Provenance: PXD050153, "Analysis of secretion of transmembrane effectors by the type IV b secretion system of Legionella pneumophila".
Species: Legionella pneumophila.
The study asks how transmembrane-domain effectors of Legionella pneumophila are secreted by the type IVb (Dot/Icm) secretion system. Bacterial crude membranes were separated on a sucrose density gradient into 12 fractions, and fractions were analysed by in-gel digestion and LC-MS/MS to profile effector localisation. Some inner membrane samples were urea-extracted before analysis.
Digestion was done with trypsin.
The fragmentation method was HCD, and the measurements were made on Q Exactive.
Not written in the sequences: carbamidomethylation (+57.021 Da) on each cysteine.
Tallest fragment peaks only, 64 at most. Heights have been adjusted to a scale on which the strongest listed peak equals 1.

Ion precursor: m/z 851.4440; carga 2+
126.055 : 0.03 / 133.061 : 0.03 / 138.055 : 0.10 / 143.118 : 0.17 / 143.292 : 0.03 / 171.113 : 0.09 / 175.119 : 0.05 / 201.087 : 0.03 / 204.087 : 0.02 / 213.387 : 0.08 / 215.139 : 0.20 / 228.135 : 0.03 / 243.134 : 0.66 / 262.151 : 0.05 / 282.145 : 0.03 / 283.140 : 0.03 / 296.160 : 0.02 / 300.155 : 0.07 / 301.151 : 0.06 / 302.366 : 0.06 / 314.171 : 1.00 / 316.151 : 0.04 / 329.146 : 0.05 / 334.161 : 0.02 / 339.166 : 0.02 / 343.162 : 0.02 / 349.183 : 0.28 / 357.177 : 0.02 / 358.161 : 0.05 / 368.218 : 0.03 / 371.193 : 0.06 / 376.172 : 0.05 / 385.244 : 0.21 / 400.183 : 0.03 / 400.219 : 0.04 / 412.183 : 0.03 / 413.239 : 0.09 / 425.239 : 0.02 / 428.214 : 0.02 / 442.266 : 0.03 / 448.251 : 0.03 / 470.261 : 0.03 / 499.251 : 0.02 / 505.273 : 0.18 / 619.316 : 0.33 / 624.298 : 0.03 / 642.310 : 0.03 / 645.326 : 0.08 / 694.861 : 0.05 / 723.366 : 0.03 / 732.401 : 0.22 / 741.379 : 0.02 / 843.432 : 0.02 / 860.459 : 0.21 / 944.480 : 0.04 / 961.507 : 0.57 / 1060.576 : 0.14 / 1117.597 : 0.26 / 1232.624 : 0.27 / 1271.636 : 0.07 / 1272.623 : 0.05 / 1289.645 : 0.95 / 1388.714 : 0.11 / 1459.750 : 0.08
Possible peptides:
#1 LEAVGN(deam)GVTQINGVSSR	99%
Chemical formula: C70H120N22O27
Calculated monoisotopic mass: 1700.8693 Da
Intensity explained: 89%
Bond coverage: 15 of 16
Neutral mass: 1700.873 Da
Order not fixed by the main ion series: L1-E2
Assigned peaks: 143.12: int AV-CO; 171.11: int AV; 175.12: y1; 201.09: int EA; 215.14: a2; 228.14: int IN; 243.13: b2; 262.15: y2; 282.15: int EAV-H2O; 296.16: b3-H2O; 300.16: int EAV; 314.17: b3; 329.15: int VGN(deam)G; 343.16: int AVGN(deam); 349.18: y3; 357.18: int EAVG; 385.24: a4; 413.24: b4; 442.27: a5; 448.25: y4; 470.26: b5; 505.27: y5; 619.32: y6; 624.30: b7-H2O; 642.31: b7; 645.33: y13++; 694.86: y14++; 723.37: b8-H2O; 732.40: y7; 741.38: b8; 843.43: y8-NH3; 860.46: y8; 944.48: y9-NH3; 961.51: y9; 1060.58: y10; 1117.60: y11; 1232.62: y12; 1271.64: y13-H2O; 1272.62: y13-NH3; 1289.65: y13; 1388.71: y14; 1459.75: y15